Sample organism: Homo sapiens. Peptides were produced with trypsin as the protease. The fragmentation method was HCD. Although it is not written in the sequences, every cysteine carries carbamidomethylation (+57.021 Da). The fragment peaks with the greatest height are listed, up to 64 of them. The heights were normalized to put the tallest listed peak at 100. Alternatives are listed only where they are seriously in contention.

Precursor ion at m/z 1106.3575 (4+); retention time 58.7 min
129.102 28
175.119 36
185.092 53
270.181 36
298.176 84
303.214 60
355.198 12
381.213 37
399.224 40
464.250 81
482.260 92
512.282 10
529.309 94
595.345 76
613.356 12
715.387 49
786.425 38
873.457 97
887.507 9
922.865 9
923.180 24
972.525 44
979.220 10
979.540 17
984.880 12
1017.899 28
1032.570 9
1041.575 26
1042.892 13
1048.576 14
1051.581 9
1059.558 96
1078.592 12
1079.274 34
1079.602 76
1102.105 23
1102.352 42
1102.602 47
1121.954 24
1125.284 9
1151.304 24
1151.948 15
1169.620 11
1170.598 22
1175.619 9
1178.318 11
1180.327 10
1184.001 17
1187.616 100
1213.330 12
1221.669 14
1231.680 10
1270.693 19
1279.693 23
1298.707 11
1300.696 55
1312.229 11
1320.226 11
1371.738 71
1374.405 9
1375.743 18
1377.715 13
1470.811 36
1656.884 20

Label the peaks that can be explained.
m/z 1187.616: y10
m/z 873.457: y7
m/z 1059.558: y9
m/z 529.309: y4
m/z 482.260: b5-H2O
m/z 298.176: b3
m/z 1079.602: b27+++ iso1
m/z 595.345: b6-H2O
m/z 1371.738: y12
m/z 303.214: y2
m/z 1300.696: y11
m/z 185.092: b2
m/z 715.387: y5
m/z 1102.602: parent-NH3++++ iso2
m/z 972.525: y8
m/z 1102.352: parent-NH3++++ iso1
m/z 399.224: b4
m/z 786.425: y6
m/z 381.213: b4-H2O
m/z 175.119: y1
m/z 1470.811: y13
m/z 270.181: a3
m/z 1079.274: b27+++
m/z 1017.899: b25+++
m/z 1041.575: b26+++
m/z 1121.954: b28+++
m/z 1102.105: parent-NH3++++
m/z 1279.693: b11
m/z 1170.598: y10-NH3
m/z 1656.884: y14
m/z 1270.693: y31+++
m/z 1375.743: y34+++
m/z 1048.576: y26+++
m/z 1221.669: y30+++
m/z 613.356: b6
m/z 355.198: int. PEK
m/z 1298.707: b33+++
m/z 512.282: y4-NH3
m/z 1051.581: b9

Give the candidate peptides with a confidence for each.
[+42.0106]-AALTTLFKYIDENQDRYIKKLAKWVAIQSVSAWPEKR
Estimated probability: 99%
Not ruled out: none

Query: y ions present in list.
y1, y2, y4, y5, y6, y7, y8, y9, y10, y11, y12, y13, y14, y26, y30, y31 and y34.

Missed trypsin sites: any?
6 (after K8, R16, K19, K20, K23 and K36).

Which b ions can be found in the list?
b2, b3, b4, b6, b9, b11, b25, b26, b27, b28 and b33.

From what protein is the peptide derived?
Cytosolic non-specific dipeptidase (CNDP2, Q96KP4), residues 2 to 38.